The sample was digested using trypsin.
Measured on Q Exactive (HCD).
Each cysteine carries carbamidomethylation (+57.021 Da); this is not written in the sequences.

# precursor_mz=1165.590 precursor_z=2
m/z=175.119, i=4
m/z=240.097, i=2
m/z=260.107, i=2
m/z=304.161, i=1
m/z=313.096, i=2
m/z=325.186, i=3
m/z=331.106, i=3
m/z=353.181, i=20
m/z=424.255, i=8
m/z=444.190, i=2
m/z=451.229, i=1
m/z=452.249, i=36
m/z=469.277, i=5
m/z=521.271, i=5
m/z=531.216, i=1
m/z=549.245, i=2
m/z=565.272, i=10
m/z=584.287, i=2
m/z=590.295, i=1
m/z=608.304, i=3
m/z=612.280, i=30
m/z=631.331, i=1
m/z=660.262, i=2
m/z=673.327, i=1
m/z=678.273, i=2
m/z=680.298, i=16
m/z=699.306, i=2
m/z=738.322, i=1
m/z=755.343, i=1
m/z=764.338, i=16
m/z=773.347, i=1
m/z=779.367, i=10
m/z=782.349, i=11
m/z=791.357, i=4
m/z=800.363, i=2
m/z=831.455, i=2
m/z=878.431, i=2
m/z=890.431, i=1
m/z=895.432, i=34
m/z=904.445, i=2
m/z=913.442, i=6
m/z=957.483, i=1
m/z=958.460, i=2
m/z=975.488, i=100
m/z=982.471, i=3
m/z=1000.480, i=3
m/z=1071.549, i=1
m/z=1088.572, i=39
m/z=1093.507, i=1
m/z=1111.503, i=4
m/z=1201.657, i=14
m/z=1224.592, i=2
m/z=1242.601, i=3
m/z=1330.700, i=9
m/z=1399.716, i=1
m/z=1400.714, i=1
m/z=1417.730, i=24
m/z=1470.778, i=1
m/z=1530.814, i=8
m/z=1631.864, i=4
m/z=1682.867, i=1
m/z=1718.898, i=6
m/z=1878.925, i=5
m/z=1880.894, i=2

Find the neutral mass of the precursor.
A neutral mass of 2329.165 Da follows from (m/z − 1.00728) × 2.

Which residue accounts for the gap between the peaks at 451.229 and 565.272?
The difference is 114.043, which corresponds to asparagine (N), residue mass 114.043.

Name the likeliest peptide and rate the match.
[-17.0265]-QQLVCSTLSEILPVVDNFER (0.99)

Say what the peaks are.
175.12: y(1)
304.16: y(2)
451.23: y(3)
565.27: y(4)
680.30: y(5)
779.37: y(6)
878.43: y(7)
975.49: y(8)
1088.57: y(9)
1201.66: y(10)
1330.70: y(11)
1417.73: y(12)
1530.81: y(13)
1631.86: y(14)
1718.90: y(15)
1878.93: y(16)
240.10: b(2)
353.18: b(3)
452.25: b(4)
612.28: b(5)
699.31: b(6)
800.36: b(7)
913.44: b(8)
1000.48: b(9)
1242.60: b(11)
957.48: y(8)-H2O
958.46: y(8)-NH3
1071.55: y(9)-NH3
1399.72: y(12)-H2O
1400.71: y(12)-NH3
782.35: b(7)-H2O
895.43: b(8)-H2O
982.47: b(9)-H2O
1111.50: b(10)-H2O
1224.59: b(11)-H2O
325.19: a(3)
424.26: a(4)
584.29: a(5)
260.11: int(VC)

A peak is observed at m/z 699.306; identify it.
m/z 699.306 is assigned as b(6), that is, the first 6 residues (QQLVCS), charge 1+.

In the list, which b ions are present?
b2, b3, b4, b5, b6, b7, b8, b9 and b11.

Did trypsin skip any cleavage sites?
Missed sites: 0.

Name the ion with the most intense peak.
m/z 975.488, ion y(8), the last 8 residues (PVVDNFER), charge 1+.